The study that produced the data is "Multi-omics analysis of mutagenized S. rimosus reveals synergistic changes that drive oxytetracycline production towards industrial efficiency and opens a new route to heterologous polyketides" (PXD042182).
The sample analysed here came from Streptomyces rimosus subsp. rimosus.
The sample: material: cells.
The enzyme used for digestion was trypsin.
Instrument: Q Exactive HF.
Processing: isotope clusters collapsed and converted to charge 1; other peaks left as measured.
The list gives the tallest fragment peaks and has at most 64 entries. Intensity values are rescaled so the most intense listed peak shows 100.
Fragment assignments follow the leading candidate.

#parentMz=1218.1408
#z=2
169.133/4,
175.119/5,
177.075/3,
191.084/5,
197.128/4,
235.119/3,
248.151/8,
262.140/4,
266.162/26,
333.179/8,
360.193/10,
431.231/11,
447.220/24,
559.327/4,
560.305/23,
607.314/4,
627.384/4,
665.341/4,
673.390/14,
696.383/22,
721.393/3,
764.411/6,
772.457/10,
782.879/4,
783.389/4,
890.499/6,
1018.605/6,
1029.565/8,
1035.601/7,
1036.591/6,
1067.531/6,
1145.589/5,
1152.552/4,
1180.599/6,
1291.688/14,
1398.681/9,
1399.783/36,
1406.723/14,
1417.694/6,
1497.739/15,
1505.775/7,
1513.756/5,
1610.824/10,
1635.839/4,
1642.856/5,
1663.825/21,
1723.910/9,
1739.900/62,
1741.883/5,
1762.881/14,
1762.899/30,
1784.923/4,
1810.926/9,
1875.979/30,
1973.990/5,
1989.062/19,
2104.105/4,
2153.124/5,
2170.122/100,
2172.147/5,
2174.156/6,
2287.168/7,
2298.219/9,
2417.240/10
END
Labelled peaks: internal-PV-CO (169.133); internal-PV (197.128); internal-PH (235.119); b2-H2O (248.151); y2 (262.140); b2 (266.162); y3 (333.179); internal-PVY (360.193); internal-PVYA (431.231); y4 (447.220); y5 (560.305); internal-PVYAPH (665.341); y6 (673.390); b6 (696.383); y7 (772.457); b14++ (782.879); y9 (1018.605); b9 (1029.565); y12 (1291.688); y13 (1406.723); b13 (1417.694); y14 (1505.775); a15 (1635.839); y15 (1642.856); b15 (1663.825); y16 (1739.900); b16 (1762.899); y17 (1810.926); b17 (1875.979); y18 (1973.990); b18 (1989.062); y20 (2170.122); b20 (2174.156); y21 (2298.219)
Candidate peptides: {"HKPVYAPHVDTGDFVVIINADK": "secure"}
Mods: none | Chemical formula: C112H171N29O32 | Monoisotopic mass: 2434.2645 Da | Precursor mass error: +1.0 ppm | Matched intensity: 71% | Backbone bonds with an ion: 17 of 21 | From protein: Large ribosomal subunit protein uL13 (rplM, A0ABY3Z3T1) | Protein positions: 40-61 | Measured neutral mass: 2434.267 Da | Order not fixed by the main ion series: P3-V4, T11-D13, D21-K22